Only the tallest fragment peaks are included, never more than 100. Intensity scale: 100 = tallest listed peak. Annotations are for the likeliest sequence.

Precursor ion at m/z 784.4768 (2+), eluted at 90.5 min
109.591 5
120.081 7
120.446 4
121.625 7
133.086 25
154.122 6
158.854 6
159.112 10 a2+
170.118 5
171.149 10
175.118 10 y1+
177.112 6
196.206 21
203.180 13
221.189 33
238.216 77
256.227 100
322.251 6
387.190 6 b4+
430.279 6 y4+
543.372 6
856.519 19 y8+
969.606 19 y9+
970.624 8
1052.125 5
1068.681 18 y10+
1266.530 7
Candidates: {"SVAELVIAEIIALAR": 0.90}
Modified residues: none; Theoretical neutral mass: 1566.9345 Da; Mass error: +2.9 ppm; Explained intensity: 20%; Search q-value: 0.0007; Species: Aspergillus brasiliensis

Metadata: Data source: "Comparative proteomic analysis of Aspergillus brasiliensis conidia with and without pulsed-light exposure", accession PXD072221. Sample origin: Aspergillus brasiliensis CBS 101740. The sample: strain: CBS 101740; material: conidia; treatment: untreated control; dose: 0 J/cm2. The protease used was trypsin. Instrument used: Q Exactive HF.